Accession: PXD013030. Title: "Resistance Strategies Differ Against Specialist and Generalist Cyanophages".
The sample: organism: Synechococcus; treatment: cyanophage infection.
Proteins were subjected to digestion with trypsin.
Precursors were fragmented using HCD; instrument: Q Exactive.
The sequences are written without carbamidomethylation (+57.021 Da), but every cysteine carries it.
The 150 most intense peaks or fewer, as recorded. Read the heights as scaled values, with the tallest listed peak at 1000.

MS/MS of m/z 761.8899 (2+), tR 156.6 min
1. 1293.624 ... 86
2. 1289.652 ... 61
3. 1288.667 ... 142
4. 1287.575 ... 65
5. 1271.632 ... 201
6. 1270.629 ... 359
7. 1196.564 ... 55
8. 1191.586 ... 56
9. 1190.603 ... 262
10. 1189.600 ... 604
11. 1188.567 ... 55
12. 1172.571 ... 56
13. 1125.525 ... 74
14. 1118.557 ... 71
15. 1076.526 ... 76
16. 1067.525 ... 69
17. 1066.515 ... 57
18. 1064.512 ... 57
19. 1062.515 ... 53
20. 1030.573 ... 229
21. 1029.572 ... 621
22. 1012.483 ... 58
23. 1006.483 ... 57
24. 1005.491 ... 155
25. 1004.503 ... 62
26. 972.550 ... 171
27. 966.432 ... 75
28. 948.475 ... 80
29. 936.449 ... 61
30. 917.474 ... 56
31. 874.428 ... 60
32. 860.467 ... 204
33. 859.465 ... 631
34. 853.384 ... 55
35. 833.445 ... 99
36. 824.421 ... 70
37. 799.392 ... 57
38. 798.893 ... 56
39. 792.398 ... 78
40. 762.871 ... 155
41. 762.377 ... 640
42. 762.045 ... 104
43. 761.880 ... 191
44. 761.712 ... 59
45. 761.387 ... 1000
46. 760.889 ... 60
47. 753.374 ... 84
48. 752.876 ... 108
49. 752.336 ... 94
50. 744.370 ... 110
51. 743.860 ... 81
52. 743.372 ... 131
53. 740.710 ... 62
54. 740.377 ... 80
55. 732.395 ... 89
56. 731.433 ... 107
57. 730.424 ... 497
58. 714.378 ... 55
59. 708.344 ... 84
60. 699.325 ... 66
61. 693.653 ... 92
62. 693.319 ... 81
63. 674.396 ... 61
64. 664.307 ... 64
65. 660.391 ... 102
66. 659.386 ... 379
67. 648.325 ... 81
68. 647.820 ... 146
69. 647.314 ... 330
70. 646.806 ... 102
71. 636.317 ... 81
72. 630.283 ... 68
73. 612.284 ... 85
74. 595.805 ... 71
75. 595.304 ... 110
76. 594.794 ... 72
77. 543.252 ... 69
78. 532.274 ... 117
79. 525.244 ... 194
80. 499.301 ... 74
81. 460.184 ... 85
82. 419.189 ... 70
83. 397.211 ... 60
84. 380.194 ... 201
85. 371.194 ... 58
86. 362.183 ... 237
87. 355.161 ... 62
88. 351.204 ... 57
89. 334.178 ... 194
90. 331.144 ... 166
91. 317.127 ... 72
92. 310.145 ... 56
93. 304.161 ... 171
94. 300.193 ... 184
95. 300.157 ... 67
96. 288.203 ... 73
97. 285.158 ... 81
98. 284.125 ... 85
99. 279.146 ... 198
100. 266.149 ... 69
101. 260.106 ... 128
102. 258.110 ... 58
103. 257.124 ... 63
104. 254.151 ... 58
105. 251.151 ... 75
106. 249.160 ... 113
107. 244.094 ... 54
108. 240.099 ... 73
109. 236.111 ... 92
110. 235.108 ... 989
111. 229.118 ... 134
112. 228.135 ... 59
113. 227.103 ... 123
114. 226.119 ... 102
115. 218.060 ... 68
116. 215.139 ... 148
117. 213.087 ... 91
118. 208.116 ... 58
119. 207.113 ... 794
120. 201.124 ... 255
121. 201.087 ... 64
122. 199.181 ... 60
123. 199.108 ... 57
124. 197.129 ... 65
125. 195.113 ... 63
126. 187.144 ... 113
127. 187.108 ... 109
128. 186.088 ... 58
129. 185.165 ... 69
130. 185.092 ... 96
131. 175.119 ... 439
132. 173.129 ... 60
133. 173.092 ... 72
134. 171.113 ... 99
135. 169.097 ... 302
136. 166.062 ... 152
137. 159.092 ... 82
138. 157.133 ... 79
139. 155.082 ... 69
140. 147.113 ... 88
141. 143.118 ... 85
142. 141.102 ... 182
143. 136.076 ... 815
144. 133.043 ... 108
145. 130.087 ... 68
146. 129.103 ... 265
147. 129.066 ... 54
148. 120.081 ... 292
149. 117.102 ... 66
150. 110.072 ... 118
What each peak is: y1 +R (175.119), y2 +L (288.203), y6 (659.386), y7 +A (730.424), y8 +E (859.465), y9 +L (972.550), y10 +G (1029.572), y11 +C (1189.600), y11²⁺ (595.304), y12 +V (1288.667), b2 +AY (235.108), b3 +V (334.178), y11-NH3 (1172.571), a2 (207.113), int(AG) (129.066), int(GL-CO) (143.118), int(GL) (171.113), int(EA-CO) (173.092), int(SL-CO) (173.129), int(EA) (201.087), int(SL) (201.124), int(CG) (218.060), int(EAG-H2O) (240.099), int(EAG) (258.110), int(VC) (260.106), int(GLE) (300.157), int(VCG) (317.127), int(CGL) (331.144), int(GLEA) (371.194), int(CGLE) (460.184), imm(C(cam)) (133.043), imm(Y) (136.076), a2 13C (208.116), b2 13C (236.111), y11²⁺ 13C (595.805), y6 13C (660.391), y7 13C (731.433), y8 13C (860.467), y10 13C (1030.573), y11 13C (1190.603)
Rank 1: AYVCGLEAGNSLLR (99%)
Formula: C65H107N19O21S
Calculated mass: 1521.7610 Da
Explained intensity: 43%
Bond coverage: 9 of 13